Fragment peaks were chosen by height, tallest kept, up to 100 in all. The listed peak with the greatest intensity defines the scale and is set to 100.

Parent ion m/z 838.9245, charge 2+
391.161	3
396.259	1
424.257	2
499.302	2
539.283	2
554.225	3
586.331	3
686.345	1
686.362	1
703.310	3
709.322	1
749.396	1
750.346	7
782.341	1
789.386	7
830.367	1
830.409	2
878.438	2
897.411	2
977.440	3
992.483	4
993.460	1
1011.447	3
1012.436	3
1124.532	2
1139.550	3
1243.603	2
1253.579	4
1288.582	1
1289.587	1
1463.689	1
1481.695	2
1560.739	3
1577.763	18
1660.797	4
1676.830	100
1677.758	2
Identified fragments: {"y4": 499.302, "y5 +S": 586.331, "y6 +Y": 749.396, "y7 +E": 878.438, "y8 +N": 992.483, "y9 +F": 1139.550, "y10 +N": 1253.579, "y13 +PNL": 1577.763, "y13^2": 789.386, "b4": 424.257, "y12-NH3": 1463.689, "y13-NH3": 1560.739, "a4": 396.259, "prec-NH3^2": 830.409, "prec": 1676.830, "int. FNE": 391.161, "int. FNEY": 554.225}
Hits:
1. VPNLNFNEYSPINR (secure)
Formula: C75H113N21O23
Mass error: +1.6 ppm
Bond coverage: 8 of 13
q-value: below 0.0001
Protein: Alpha/beta hydrolase (D1632_03905, A0A3M7LG72)
Residues: 224-237
Protein's organism: Chryseobacterium nematophagum
Residues whose order the peaks leave open: P2-L4, P11-R14

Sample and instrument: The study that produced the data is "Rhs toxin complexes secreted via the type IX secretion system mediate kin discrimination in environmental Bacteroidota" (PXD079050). Species sampled: Chryseobacterium nematophagum. Sample conditions: material: culture supernatant (secreted proteins); genotype: wild type; time: overnight culture; extract: TCA precipitation. Cleaved with trypsin. Analysis was carried out on timsTOF HT.